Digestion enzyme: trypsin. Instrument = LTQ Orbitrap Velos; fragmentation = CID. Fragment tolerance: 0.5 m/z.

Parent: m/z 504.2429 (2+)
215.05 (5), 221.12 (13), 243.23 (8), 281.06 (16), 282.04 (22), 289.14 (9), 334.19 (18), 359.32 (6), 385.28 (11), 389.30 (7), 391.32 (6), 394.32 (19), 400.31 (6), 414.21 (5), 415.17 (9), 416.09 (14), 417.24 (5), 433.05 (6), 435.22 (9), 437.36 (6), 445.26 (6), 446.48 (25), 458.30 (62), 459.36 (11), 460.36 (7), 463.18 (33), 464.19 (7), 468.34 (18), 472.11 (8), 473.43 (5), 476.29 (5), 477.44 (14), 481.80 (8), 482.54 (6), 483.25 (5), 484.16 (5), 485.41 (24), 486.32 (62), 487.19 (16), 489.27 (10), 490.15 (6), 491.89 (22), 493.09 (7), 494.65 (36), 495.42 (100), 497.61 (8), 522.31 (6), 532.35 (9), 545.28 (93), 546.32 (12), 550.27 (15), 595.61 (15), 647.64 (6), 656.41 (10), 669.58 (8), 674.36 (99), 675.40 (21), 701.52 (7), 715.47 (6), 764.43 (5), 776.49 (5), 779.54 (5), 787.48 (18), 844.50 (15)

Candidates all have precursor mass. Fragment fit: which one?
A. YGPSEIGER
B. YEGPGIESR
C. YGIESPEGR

YGIESPEGR, candidate C.

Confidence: 99%
Peak labels:
215.05 → y_2-NH3
221.12 → b_2
334.19 → b_3
394.32 → y_7 2+
435.22 → a_4
445.26 → b_4-H2O
458.30 → y_4
459.36 → y_4 iso1
463.18 → b_4
464.19 → b_4 iso1
495.42 → prec-H2O 2+
522.31 → a_5
532.35 → b_5-H2O
545.28 → y_5
546.32 → y_5 iso1
550.27 → b_5
674.36 → y_6
675.40 → y_6 iso1
776.49 → b_7
787.48 → y_7
844.50 → y_8